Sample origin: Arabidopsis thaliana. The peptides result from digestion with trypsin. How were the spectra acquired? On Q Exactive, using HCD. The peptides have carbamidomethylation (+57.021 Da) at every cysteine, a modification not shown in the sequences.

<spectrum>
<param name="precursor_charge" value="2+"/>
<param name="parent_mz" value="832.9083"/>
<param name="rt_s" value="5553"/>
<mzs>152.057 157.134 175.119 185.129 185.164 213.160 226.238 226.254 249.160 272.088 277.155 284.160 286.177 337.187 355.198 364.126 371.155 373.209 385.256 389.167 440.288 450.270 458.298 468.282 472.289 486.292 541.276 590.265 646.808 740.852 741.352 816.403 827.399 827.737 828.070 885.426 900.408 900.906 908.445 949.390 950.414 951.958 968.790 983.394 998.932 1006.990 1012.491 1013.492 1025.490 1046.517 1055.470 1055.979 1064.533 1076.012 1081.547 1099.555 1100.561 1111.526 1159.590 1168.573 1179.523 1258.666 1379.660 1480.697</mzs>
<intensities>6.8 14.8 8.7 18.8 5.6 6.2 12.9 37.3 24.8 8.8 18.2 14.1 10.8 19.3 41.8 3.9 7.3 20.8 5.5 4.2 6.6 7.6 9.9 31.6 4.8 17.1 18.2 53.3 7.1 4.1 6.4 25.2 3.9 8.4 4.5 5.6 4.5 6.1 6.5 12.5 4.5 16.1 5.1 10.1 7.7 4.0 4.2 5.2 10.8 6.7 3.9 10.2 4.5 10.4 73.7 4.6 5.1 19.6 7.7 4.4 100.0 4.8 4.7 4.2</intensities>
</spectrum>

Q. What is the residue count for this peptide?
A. Its length is 15 residues.

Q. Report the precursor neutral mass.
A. The value is 1663.802 Da, the product of (m/z − 1.00728) and 2.

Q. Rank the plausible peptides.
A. AITSLPVS(+79.97)PCSSPLR
Probability: 99%

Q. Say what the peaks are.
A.
* 175.119 = y1
* 385.256 = y3
* 472.289 = y4
* 816.403 = y7
* 983.394 = y8
* 1179.523 = y10
* 590.265 = y10^2+
* 646.808 = y11^2+
* 1480.697 = y13
* 740.852 = y13^2+
* 185.129 = b2
* 286.177 = b3
* 373.209 = b4
* 486.292 = b5
* 885.426 = y8-H3PO4
* 1081.547 = y10-H3PO4
* 541.276 = y10-H3PO4^2+
* 355.198 = b4-H2O
* 468.282 = b5-H2O
* 157.134 = a2
* 458.298 = a5
* 364.126 = PVS(+79.97) internal
* 741.352 = y13^2+ M+1

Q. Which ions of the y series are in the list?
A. y1, y3, y4, y7, y8, y10, y11 and y13.

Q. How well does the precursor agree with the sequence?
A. The deviation from the calculated m/z of 832.9075 is +1.0 ppm.